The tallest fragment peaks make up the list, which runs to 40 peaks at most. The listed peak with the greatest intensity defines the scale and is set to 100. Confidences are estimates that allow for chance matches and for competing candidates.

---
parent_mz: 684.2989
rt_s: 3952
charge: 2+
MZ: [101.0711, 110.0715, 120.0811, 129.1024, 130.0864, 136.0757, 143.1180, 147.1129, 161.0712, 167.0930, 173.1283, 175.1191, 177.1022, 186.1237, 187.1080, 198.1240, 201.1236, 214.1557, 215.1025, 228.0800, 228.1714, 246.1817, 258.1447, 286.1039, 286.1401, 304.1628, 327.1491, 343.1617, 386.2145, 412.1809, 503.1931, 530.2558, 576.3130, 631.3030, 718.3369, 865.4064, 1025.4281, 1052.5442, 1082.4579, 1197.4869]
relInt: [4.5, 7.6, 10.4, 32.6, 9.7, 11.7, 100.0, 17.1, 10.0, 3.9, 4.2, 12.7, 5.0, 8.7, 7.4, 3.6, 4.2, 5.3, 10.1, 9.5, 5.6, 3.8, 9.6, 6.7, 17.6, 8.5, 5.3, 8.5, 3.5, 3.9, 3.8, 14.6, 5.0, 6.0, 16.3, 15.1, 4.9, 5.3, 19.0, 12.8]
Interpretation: [Carbamidomethyl]-LDGC[Carbamidomethyl]FSTPEER, probability 85%; something unlisted, probability 15%
Modified residues: carbamidomethylation on the N-terminus and carbamidomethylation on C4
Molecular formula: C56H86N16O22S
Precursor mass error: +0.7 ppm
Explained intensity: 57%
Protein match: Alpha-N-acetylgalactosaminidase (NAGA, P17050)
Position in protein: 155-165
Species: Homo sapiens
Residues the ladder does not order: P8-E9
Fragment assignments:
mz,ion
120.08,imm(F)
143.12,a1
175.12,y1
258.14,a2
286.14,b2
304.16,y2
343.16,b3
503.19,b4
530.26,y4
631.30,y5
718.34,y6
865.41,y7
1025.43,y8
1082.46,y9
1197.49,y10

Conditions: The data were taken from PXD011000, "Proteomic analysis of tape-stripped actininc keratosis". The sample comes from Homo sapiens. Conditions of this sample: material: skin stratum corneum (tape strip); clinical group: actinic keratosis lesion. Digestion was done with trypsin. Instrument: Q Exactive; fragmentation: HCD.